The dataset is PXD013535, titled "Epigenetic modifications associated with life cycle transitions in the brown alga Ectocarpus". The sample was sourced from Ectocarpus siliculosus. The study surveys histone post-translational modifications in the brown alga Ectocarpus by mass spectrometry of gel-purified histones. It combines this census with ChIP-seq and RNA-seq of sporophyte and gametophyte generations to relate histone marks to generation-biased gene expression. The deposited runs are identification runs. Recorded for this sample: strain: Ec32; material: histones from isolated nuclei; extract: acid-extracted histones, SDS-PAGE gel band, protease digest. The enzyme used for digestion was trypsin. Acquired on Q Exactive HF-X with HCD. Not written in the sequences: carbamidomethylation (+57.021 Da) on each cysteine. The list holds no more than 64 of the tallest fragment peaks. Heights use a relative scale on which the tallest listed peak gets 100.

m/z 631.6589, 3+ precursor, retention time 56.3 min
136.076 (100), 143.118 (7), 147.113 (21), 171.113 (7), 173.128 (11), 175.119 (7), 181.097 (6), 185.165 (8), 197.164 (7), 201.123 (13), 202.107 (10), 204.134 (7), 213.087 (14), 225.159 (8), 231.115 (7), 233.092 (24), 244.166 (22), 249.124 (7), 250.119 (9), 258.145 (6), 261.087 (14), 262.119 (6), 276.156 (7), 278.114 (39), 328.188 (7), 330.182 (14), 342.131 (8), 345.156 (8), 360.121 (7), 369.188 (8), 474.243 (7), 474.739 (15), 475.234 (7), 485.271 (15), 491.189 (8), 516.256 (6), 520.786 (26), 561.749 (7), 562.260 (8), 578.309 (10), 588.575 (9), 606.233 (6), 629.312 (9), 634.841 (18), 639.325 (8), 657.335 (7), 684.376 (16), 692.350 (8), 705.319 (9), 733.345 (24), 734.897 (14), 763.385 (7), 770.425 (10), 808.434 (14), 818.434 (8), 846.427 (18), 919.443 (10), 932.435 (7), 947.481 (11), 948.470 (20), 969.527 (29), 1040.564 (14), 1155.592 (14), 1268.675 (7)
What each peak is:
ion	m/z
Y immonium	136.076
y1	147.113
int. TV-CO	173.128
int. TV	201.123
y3^2	204.134
int. FT-H2O	231.115
int. FT	249.124
a2	250.119
b2-NH3	261.087
int. NF	262.119
b2	278.114
int. VID	328.188
y8^2	485.271
y9^2	520.786
y11^2	634.841
y12^2	684.376
y13^2	734.897
y14^2	808.434
y8	969.527
y9	1040.564
y10	1155.592
y11	1268.675
First choice: YNFTVIDAPGHRDFIK [99%]
Mods: none
Theoretical neutral mass: 1891.9581 Da
Error: -1.7 ppm
Explained intensity: 49%
Backbone bonds with an ion: 9 of 15
From protein: Elongation factor 1-alpha (EEF1A2, D7FZS6)
Residues: 85-100